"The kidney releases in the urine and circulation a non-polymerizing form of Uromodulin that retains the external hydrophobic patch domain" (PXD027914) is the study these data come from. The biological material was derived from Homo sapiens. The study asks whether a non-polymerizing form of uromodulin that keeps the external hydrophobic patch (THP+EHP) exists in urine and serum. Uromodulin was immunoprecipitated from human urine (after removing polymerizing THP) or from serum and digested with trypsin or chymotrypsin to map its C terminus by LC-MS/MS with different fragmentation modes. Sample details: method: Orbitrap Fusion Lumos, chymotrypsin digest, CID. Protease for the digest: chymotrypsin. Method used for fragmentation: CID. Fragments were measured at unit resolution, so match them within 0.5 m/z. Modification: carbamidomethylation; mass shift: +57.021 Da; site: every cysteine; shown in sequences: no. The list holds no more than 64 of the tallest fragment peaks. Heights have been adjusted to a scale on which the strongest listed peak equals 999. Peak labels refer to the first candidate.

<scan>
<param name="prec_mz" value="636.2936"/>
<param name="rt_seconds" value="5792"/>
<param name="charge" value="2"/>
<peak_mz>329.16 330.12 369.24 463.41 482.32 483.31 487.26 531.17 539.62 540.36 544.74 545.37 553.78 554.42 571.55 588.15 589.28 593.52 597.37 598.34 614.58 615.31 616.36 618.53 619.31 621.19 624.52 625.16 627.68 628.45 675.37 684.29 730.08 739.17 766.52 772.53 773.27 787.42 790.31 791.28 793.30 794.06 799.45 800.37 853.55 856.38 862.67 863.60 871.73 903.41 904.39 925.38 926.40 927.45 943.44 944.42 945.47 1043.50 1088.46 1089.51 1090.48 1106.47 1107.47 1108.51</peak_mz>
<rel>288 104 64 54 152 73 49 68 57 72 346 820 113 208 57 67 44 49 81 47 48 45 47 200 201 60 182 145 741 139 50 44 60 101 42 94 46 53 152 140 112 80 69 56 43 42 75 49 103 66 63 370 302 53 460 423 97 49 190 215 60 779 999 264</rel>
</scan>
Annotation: y2 +YF 329.16, y5 +DGS 588.15, y6 +S 675.37, y7 +D 790.31, y8 +L 903.41, b4 369.24, b5 +L 482.32, b6 +D 597.37, b7 +S 684.29, b8 +D 799.45, b9 +G 856.38, b10 +S 943.44, b11 +Y 1106.47, b10-H2O 925.38, b11-H2O 1088.46, prec-H2O^2+ 627.68
Best match: TPAVLDSDGSYF
Chance of being right: 60%
Lower-ranked matches: TAPVLDSDGSYF - 40%
The fragments do not clearly separate these candidates.